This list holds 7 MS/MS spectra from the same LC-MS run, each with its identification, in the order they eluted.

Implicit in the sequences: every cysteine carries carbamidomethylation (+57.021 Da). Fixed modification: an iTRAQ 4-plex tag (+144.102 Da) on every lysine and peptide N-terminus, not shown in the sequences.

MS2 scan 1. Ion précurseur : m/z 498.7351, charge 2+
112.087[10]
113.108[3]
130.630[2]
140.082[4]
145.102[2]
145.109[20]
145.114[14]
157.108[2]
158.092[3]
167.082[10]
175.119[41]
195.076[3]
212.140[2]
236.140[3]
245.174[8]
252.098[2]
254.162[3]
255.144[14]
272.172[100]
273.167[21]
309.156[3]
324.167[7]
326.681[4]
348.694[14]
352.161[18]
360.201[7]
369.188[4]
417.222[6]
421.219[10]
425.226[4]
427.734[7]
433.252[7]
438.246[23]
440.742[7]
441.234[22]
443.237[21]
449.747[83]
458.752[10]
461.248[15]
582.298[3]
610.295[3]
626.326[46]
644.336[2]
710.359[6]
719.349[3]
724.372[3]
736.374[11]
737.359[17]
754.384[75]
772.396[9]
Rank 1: QSTPS[Phospho]PR
Probability: 0.99
Annotation: 112.087 (R-NH3 immonium) | 145.109 (cleaved tag) | 157.108 (y1-H2O) | 158.092 (y1-NH3) | 175.119 (y1) | 245.174 (a1) | 254.162 (y2-H2O) | 255.144 (y2-NH3) | 272.172 (y2) | 273.167 (b1) | 360.201 (b2) | 433.252 (a3) | 438.246 (y4-H3PO4) | 443.237 (b3-H2O) | 449.747 (p-H3PO4^2) | 461.248 (b3) | 626.326 (y6-H3PO4) | 724.372 (b6-H3PO4)

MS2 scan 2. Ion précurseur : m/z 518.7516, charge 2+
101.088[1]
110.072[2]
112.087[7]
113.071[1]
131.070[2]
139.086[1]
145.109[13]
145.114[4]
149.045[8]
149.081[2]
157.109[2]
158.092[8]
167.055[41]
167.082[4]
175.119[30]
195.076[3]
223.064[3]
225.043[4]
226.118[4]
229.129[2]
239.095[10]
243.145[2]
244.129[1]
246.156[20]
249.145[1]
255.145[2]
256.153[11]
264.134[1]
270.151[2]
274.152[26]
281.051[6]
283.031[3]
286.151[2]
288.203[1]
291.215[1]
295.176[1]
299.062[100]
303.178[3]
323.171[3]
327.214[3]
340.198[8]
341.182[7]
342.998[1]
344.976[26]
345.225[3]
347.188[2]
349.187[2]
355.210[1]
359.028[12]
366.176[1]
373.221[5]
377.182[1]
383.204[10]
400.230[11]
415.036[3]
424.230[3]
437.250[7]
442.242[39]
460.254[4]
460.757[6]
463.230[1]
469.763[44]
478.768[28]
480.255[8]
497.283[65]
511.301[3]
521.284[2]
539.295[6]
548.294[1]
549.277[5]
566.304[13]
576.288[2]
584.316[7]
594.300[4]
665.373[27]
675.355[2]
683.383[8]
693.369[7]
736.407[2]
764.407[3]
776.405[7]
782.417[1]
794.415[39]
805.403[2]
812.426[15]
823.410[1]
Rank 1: EVS[Phospho]PPGAR
Probability: 0.99
Annotation: 112.087 (R-NH3 immonium) | 145.109 (cleaved tag) | 157.109 (y1-H2O) | 158.092 (y1-NH3) | 175.119 (y1) | 226.118 (internal PGA) | 229.129 (y2-NH3) | 246.156 (y2) | 249.145 (y5^2) | 274.152 (b1) | 286.151 (y3-NH3) | 303.178 (y3) | 323.171 (internal PPGA) | 345.225 (a2) | 355.210 (b2-H2O) | 373.221 (b2) | 383.204 (y4-NH3) | 400.230 (y4) | 442.242 (b3-H3PO4) | 469.763 (p-H3PO4^2) | 480.255 (y5-NH3) | 497.283 (y5) | 539.295 (b4-H3PO4) | 566.304 (y6-H3PO4) | 665.373 (y7-H3PO4) | 693.369 (b6-H3PO4) | 764.407 (b7-H3PO4)

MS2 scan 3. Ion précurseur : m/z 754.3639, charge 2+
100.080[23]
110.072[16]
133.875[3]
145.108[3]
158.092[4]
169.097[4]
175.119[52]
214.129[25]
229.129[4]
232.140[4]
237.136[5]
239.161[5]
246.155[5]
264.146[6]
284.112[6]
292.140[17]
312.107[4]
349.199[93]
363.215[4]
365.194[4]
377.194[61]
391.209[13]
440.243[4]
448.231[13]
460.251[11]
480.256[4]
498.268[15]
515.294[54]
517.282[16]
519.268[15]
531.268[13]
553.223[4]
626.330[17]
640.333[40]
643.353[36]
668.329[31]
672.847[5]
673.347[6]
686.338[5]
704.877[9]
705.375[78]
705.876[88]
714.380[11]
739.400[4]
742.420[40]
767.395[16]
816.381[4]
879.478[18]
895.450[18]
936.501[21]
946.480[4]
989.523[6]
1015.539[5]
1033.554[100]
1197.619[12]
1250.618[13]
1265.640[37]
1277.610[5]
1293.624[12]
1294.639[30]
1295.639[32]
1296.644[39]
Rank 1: S[Phospho]YPGHVQPATAR
Probability: 0.99
Annotation: 110.072 (H immonium) | 145.108 (cleaved tag) | 158.092 (y1-NH3) | 169.097 (internal PA) | 175.119 (y1) | 229.129 (y2-NH3) | 237.136 (internal HV) | 246.155 (y2) | 284.112 (a1) | 292.140 (internal PGH) | 312.107 (b1) | 365.194 (internal HVQ) | 377.194 (b2-H3PO4) | 391.209 (internal PGHV) | 440.243 (y8^2) | 448.231 (b7-H3PO4^2) | 498.268 (y5-NH3) | 515.294 (y5) | 517.282 (y10^2) | 519.268 (internal PGHVQ) | 531.268 (b4-H3PO4) | 626.330 (y6-NH3) | 643.353 (y6) | 668.329 (b5-H3PO4) | 705.375 (p-H3PO4^2) | 705.876 (p-H3PO4^2 M+1) | 742.420 (y7) | 767.395 (b6-H3PO4) | 879.478 (y8) | 895.450 (b7-H3PO4) | 936.501 (y9) | 1015.539 (y10-H2O) | 1033.554 (y10)

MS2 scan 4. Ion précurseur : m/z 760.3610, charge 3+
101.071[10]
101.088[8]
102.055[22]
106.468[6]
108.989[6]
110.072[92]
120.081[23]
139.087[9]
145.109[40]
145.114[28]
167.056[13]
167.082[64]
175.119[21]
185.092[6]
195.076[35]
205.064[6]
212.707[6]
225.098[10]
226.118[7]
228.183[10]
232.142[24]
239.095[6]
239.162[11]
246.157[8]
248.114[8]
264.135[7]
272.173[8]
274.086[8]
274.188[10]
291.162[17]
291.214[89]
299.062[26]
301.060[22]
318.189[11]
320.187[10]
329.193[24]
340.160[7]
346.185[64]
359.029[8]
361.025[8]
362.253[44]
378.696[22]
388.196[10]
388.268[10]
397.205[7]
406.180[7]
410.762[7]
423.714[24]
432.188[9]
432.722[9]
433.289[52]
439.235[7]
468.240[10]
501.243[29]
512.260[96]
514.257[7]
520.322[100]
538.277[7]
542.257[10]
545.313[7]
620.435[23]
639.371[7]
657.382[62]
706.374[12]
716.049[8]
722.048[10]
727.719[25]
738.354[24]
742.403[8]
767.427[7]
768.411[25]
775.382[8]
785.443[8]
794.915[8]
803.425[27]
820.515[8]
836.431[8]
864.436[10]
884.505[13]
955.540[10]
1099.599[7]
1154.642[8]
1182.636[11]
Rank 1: SNPS[Phospho]PPSAAM[Oxidation]GSAVQHSAAK
Probability: 0.90
Other possibilities: SNPSPPS[Phospho]AAM[Oxidation]GSAVQHSAAK (confidence 0.05)
Too few site-determining ions to place the modification firmly.
Annotation, taking the likeliest candidate: 101.071 (Q immonium) | 110.072 (H immonium) | 145.109 (cleaved tag) | 167.082 (internal PS-H2O) | 185.092 (internal PS) | 205.064 (internal M[Oxidation]G) | 225.098 (internal HS) | 232.142 (b1) | 274.188 (y1-NH3) | 291.214 (y1) | 318.189 (a2) | 320.187 (y5-H2O^2) | 329.193 (y5^2) | 346.185 (b2) | 362.253 (y2) | 433.289 (y3) | 512.260 (b4-H3PO4) | 520.322 (y4) | 639.371 (y5-H2O) | 657.382 (y5) | 767.427 (y6-H2O) | 768.411 (y6-NH3) | 785.443 (y6) | 864.436 (b8-H3PO4) | 884.505 (y7) | 955.540 (y8) | 1099.599 (y10) | 1182.636 (y11-CH4SO)

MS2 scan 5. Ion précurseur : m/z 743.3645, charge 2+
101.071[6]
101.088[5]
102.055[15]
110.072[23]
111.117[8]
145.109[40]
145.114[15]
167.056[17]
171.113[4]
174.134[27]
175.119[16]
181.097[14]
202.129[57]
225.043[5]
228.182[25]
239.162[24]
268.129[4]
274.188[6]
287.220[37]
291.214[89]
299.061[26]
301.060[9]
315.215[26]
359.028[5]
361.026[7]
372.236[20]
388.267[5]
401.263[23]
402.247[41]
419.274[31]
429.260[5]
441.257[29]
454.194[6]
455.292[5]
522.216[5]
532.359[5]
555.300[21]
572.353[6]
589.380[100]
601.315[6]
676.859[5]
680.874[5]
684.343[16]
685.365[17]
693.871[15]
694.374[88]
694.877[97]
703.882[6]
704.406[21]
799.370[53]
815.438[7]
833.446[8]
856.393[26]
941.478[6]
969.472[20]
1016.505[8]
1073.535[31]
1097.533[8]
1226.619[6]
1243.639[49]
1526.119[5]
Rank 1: GLGS[Phospho]NEDGLQK
Probability: 0.99
Annotation: 101.071 (Q immonium) | 102.055 (E immonium) | 145.109 (cleaved tag) | 171.113 (internal LG) | 174.134 (a1) | 202.129 (b1) | 274.188 (y1-NH3) | 287.220 (a2) | 291.214 (y1) | 315.215 (b2) | 372.236 (b3) | 401.263 (y2-H2O) | 402.247 (y2-NH3) | 419.274 (y2) | 441.257 (b4-H3PO4) | 532.359 (y3) | 555.300 (b5-H3PO4) | 572.353 (y4-NH3) | 589.380 (y4) | 684.343 (b6-H3PO4) | 694.374 (p-H3PO4^2) | 694.877 (p-H3PO4^2 M+1) | 704.406 (y5) | 799.370 (b7-H3PO4) | 815.438 (y6-H2O) | 833.446 (y6) | 856.393 (b8-H3PO4) | 969.472 (b9-H3PO4) | 1016.505 (y8-H3PO4) | 1073.535 (y9-H3PO4) | 1097.533 (b10-H3PO4)

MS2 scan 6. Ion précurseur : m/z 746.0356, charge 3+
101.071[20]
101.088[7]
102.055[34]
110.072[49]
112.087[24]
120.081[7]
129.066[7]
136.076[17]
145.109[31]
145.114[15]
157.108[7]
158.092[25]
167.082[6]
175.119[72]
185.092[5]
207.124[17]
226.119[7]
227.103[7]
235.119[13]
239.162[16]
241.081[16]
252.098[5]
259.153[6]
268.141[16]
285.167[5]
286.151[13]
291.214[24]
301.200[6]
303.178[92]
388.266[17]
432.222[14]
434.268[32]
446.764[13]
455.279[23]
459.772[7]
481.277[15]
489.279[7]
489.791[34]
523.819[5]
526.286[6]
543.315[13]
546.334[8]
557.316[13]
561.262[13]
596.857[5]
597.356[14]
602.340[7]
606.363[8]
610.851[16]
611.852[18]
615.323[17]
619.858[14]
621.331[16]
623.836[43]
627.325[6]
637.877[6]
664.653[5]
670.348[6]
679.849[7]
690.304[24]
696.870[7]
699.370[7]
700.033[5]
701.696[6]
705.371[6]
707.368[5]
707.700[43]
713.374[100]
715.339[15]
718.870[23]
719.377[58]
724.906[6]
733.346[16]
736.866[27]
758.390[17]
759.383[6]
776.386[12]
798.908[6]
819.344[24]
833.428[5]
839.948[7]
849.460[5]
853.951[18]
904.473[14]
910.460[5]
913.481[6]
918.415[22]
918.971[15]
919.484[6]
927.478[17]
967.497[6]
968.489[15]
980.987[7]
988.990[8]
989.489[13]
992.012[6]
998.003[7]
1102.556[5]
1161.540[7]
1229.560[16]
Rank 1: NQRPLRS[Phospho]LEVEEEEQR
Probability: 0.99
Annotation: 101.071 (Q immonium) | 102.055 (E immonium) | 112.087 (R-NH3 immonium) | 145.109 (cleaved tag) | 157.108 (y1-H2O) | 158.092 (y1-NH3) | 175.119 (y1) | 259.153 (b1) | 285.167 (y2-H2O) | 286.151 (y2-NH3) | 303.178 (y2) | 432.222 (y3) | 446.764 (b6-NH3^2) | 455.279 (b6^2) | 489.791 (b7-H3PO4^2) | 526.286 (b3-NH3) | 543.315 (b3) | 546.334 (b8-H3PO4^2) | 561.262 (y4) | 610.851 (b9-H3PO4^2) | 690.304 (y5) | 713.374 (p-H3PO4^3) | 724.906 (b11-H3PO4^2) | 819.344 (y6) | 853.951 (b13-H3PO4^2) | 918.415 (y7) | 989.489 (y15^2) | 1229.560 (y10-H3PO4)

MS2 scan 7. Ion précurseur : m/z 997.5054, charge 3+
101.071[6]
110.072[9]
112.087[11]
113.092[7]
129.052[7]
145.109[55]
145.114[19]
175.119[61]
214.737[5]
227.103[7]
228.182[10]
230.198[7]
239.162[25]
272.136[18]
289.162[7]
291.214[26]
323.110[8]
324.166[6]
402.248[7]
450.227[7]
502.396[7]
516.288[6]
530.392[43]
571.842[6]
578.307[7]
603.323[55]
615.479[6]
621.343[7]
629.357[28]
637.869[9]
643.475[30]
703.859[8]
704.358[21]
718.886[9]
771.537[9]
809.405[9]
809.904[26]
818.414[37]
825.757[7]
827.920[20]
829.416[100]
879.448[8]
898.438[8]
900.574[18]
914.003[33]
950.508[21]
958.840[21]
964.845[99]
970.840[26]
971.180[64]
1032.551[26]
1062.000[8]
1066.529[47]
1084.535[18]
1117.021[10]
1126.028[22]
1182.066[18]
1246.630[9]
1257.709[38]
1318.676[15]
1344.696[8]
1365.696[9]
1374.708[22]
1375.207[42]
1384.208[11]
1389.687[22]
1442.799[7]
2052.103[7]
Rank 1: LKLQENQDQTPSRPAS[Phospho]PESNLNR
Probability: 0.99
Annotation: 101.071 (Q immonium) | 112.087 (R-NH3 immonium) | 145.109 (cleaved tag) | 175.119 (y1) | 227.103 (internal PE) | 230.198 (a1) | 272.136 (y2-NH3) | 289.162 (y2) | 402.248 (y3) | 502.396 (a2) | 516.288 (y4) | 530.392 (b2) | 571.842 (b7^2) | 603.323 (y5) | 615.479 (a3) | 629.357 (b8^2) | 643.475 (b3) | 703.859 (y13-H3PO4^2) | 771.537 (b4) | 818.414 (y15-H3PO4^2) | 829.416 (y7) | 898.438 (y8-H3PO4) | 900.574 (b5) | 914.003 (b13^2) | 964.845 (p-H3PO4^3) | 1032.551 (b16-H3PO4^2) | 1066.529 (y10-H3PO4) | 1182.066 (y21-H3PO4^2) | 1257.709 (b8)

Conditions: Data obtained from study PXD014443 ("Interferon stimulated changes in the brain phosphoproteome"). Sampled organism(s): Mus musculus. enzyme=trypsin. Which instrument? Q Exactive.